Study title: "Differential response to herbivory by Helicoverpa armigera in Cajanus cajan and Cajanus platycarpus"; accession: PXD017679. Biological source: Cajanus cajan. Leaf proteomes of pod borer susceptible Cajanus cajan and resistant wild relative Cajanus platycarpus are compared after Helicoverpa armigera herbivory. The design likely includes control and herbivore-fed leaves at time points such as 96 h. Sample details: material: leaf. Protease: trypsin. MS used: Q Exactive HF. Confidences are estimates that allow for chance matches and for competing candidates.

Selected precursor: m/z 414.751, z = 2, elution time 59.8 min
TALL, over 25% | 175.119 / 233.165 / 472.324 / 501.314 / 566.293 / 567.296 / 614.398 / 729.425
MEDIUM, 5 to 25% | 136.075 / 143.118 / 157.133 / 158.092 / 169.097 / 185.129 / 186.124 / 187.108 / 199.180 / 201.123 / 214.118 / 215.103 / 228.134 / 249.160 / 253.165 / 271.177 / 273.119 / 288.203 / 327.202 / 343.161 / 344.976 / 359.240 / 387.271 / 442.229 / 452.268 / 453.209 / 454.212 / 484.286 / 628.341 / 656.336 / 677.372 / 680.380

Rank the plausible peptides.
{"VDINVLR": "very high, 99%"}

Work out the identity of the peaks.
729.425 = y6, 614.398 = y5, 175.119 = y1, 501.314 = y4, 271.177 = y2-NH3, 187.108 = a2, 215.103 = b2, 158.092 = y1-NH3, 484.286 = y4-NH3, 343.161 = internal DIN, 387.271 = y3, 288.203 = y2, 228.134 = internal IN, 327.202 = internal INV, 214.118 = internal NV, 186.124 = internal NV-CO, 442.229 = b4

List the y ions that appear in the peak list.
y1, y2, y3, y4, y5 and y6.